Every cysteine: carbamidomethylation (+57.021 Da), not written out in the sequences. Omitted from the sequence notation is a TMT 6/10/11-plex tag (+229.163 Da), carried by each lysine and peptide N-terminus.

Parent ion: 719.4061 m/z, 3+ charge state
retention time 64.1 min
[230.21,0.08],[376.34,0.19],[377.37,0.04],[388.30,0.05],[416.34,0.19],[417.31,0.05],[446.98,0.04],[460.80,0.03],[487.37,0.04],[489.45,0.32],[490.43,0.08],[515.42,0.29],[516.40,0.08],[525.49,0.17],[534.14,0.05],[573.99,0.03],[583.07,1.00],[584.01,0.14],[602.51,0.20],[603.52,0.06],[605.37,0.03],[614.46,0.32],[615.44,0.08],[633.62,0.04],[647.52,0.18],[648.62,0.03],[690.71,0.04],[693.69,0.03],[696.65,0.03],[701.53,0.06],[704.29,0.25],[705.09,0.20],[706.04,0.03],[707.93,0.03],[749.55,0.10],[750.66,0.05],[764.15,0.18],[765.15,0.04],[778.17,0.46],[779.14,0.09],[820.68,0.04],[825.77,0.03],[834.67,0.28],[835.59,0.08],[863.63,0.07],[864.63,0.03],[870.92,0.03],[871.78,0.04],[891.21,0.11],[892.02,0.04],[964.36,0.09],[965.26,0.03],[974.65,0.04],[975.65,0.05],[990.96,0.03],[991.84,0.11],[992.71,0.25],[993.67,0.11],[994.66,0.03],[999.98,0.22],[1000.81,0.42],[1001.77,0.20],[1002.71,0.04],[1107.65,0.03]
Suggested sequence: GEKFEDENFILK (prob. 0.99)
Calculated mass: 2155.2134 Da; Mass error: -7.8 ppm; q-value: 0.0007; Protein match: Peptidyl-prolyl cis-trans isomerase A (PPIA, P62937); Position in protein: 80-91; Specificity: one end was not made by the enzyme; Order not fixed by the main ion series: G1-E2, K3-F4
Assigned peaks:
- 376.34: y1
- 377.37: y1 isotope
- 388.30: a2
- 416.34: b2
- 417.31: b2 isotope
- 460.80: b4^2
- 489.45: y2
- 490.43: y2 isotope
- 525.49: b5^2
- 583.07: b6^2
- 602.51: y3
- 603.52: y3 isotope
- 647.52: b7^2
- 704.29: b8^2
- 749.55: y4
- 750.66: y4 isotope
- 778.17: b9^2
- 834.67: b10^2
- 863.63: y5
- 864.63: y5 isotope
- 891.21: b11^2
- 974.65: y6-H2O
- 975.65: y6-NH3
- 992.71: y6
- 993.67: y6 isotope
- 1107.65: y7

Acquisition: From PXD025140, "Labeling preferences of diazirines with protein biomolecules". Organism of origin: Homo sapiens. The study evaluates how alkyl and aryl diazirine photoaffinity probes label amino acids, single proteins and the whole cell proteome. Neuroblastoma cells were treated with a panel of diazirine probes, irradiated, and labelled proteins were click-tagged with biotin, enriched and quantified by TMT multiplexing. Conditions of this sample: strain: SK-N-SH; material: cells; extract: streptavidin enrichment of probe-labelled proteins, tryptic peptides; fraction: fraction 3. Protease: trypsin. Spectra were recorded on Orbitrap Fusion using CID fragmentation. The fragment scans are low resolution (about ±0.5 m/z).